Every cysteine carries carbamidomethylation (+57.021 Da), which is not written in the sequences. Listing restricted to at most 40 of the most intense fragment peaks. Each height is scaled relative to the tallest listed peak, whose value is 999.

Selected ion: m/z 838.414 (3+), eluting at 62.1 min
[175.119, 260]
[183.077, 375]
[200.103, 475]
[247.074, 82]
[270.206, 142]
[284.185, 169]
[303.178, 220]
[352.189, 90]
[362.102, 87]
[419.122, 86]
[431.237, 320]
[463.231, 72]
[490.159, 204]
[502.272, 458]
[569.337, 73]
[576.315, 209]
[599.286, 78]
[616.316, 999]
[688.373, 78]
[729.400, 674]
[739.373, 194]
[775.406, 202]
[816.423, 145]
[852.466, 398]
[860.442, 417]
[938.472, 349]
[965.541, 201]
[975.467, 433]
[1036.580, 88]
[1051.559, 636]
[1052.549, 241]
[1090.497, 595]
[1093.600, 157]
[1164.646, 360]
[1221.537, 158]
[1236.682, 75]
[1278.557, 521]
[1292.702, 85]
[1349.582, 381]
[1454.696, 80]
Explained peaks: 175.119 is y1 +R | 303.178 is y2 +Q | 431.237 is y3 +Q | 502.272 is y4 +A | 616.316 is y5 +N | 729.400 is y6 +L | 860.442 is y7 +M | 975.467 is y8 +D | 1090.497 is y9 +D | 1221.537 is y10 +M | 1278.557 is y11 +G | 1349.582 is y12 +A | 200.103 is b2 +AQ | 775.406 is b7 | 938.472 is b8 +Y | 1051.559 is b9 +L | 1164.646 is b10 +I | 1292.702 is b12 +AG | 599.286 is y5-NH3 | 183.077 is b2-NH3 | 247.074 is int MD | 362.102 is int MDD | 419.122 is int GMDD | 463.231 is int PLDH | 576.315 is int PLDHL | 739.373 is int PLDHLY
Call: AQPLDHLYLIAGMDDMLNAQQR, probability 99%
Monoisotopic mass: 2512.2203 Da
Intensity explained: 80%
Bond coverage: 16 of 21
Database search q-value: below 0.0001
From protein: Mce family protein (MXAN_3719, Q1D618)
Taxon: Myxococcus xanthus
Order not shown by the fragments: A1-Q2, P3-L7

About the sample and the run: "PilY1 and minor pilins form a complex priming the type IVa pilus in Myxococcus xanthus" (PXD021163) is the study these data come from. The sample comes from Myxococcus xanthus DK 1622. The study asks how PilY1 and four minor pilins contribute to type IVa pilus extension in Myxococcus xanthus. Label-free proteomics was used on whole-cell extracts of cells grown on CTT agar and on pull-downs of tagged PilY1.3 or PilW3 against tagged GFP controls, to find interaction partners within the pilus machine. Experimental condition: strain: DK1622 derivative. Protein cleavage by trypsin. Analysis was carried out on Q Exactive.